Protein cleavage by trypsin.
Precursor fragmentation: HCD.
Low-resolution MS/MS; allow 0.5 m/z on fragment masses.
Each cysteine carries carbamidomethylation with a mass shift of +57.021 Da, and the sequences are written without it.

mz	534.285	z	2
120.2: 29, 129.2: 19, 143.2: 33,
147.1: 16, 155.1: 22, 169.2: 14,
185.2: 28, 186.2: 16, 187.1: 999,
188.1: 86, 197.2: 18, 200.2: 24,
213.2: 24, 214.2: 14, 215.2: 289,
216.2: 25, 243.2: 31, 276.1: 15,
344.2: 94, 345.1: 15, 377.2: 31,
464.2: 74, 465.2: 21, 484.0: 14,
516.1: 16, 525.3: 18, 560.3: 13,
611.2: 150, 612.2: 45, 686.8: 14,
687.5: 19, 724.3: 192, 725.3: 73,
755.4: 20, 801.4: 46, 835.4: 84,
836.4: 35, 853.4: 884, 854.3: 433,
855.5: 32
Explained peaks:
120.2  immonium F
187.1  a2
215.2  b2
276.1  y2
344.2  b3
377.2  y3
464.2  y4
465.2  y4 iso1
611.2  y5
612.2  y5 iso1
724.3  y6
725.3  y6 iso1
835.4  y7-H2O
853.4  y7
854.3  y7 iso1
Assignment: TIELFSTEK 99%
Modifications: none | Bonds covered: 6 of 8 | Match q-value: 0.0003 | Observed mass: 1066.555 Da